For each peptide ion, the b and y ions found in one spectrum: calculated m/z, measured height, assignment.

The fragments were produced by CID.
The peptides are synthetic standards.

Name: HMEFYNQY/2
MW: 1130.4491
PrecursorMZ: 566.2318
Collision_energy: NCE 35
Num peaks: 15
182.081 27 y(1)
269.107 4 b(2)
310.140 13 y(2)
354.644 10 b(5)++
398.149 6 b(3)
411.666 22 b(6)++
424.183 21 y(3)
475.695 100 b(7)++
545.218 43 b(4)
587.246 7 y(4)
708.281 62 b(5)
734.314 5 y(5)
822.324 39 b(6)
863.357 2 y(6)
950.383 100 b(7)

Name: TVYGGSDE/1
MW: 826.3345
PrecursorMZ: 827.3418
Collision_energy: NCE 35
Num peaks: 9
263.087 2 y(2)
364.187 2 b(3)
407.141 2 y(4)
421.208 3 b(4)
464.162 21 y(5)
478.230 2 b(5)
565.262 5 b(6)
627.226 100 y(6)
680.289 25 b(7)

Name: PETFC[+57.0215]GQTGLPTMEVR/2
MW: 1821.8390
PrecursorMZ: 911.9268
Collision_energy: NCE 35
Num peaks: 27
274.187 1 y(2)
328.150 3 b(3)
403.230 4 y(3)
475.219 2 b(4)
534.270 3 y(4)
594.806 2 y(11)++
635.318 5 y(5)
692.271 1 b(6)
732.371 100 y(6)
748.355 3 y(13)++
798.879 15 y(14)++
820.329 8 b(7)
845.455 9 y(7)
863.400 2 y(15)++
902.476 44 y(8)
921.377 2 b(8)
978.399 1 b(9)
1003.524 25 y(9)
1091.483 24 b(10)
1131.583 6 y(10)
1188.604 18 y(11)
1289.583 2 b(12)
1348.635 13 y(12)
1495.703 3 y(13)
1549.666 3 b(14)
1596.751 4 y(14)
1648.734 3 b(15)

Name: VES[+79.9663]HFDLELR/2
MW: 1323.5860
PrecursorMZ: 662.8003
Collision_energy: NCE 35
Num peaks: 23
229.118 5 b(2)
288.203 89 y(2)
323.182 1 y(5)++
396.117 3 b(3)
396.716 1 y(6)++
398.139 2 b(6)++
417.246 21 y(3)
454.681 2 b(7)++
465.246 48 y(7)++
519.202 1 b(8)++
530.330 58 y(4)
533.176 7 b(4)
548.745 67 y(8)++
575.744 4 b(9)++
645.357 100 y(5)
680.244 4 b(5)
792.425 45 y(6)
795.271 28 b(6)
908.355 6 b(7)
929.484 19 y(7)
1037.398 35 b(8)
1096.482 5 y(8)
1150.482 7 b(9)

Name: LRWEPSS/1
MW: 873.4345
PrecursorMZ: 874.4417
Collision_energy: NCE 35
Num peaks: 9
270.192 11 b(2)
290.135 5 y(3)
419.177 1 y(4)
456.272 10 b(3)
585.314 100 b(4)
605.257 1 y(5)
682.367 2 b(5)
761.358 8 y(6)
769.399 17 b(6)

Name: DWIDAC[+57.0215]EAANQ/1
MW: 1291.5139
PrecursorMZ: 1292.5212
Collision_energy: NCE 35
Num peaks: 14
415.198 1 b(3)
530.225 1 b(4)
532.236 2 y(5)
601.262 4 b(5)
692.267 9 y(6)
761.292 7 b(6)
763.304 5 y(7)
878.331 7 y(8)
890.335 22 b(7)
961.372 57 b(8)
991.415 7 y(9)
1032.409 100 b(9)
1146.452 51 b(10)
1177.494 2 y(10)